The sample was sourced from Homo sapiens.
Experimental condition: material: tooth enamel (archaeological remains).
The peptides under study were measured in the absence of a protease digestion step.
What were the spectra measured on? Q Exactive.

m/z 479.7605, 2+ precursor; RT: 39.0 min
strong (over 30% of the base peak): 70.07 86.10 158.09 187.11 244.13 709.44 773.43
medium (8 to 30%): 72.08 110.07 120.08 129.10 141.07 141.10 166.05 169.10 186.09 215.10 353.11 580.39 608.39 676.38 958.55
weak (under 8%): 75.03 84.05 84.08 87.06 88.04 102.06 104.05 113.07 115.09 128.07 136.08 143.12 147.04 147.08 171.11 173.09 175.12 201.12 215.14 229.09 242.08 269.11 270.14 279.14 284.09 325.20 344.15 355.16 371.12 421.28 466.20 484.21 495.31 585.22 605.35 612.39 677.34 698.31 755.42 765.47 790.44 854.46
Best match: NAPARLGIM(+15.99) - 95%
Mass error: -0.1 ppm | Bonds covered: 5 of 8 | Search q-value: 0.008 | Species: Homo sapiens
Fragment annotation:
y1 166.05
y2 279.14
y5 605.35
y6 676.38
y7 773.43
b2 186.09
y1-CH4SO 102.06
y2-CH4SO 215.14
y6-CH4SO 612.39
y7-CH4SO 709.44
a1 87.06
a2 158.09
int AP-CO 141.10
int LG-CO 143.12
int AP 169.10
int LG 171.11
int PAR 325.20
int PARLG 495.31
int PARLGI 608.39
imm P 70.07
imm L/I 86.10
imm M 104.05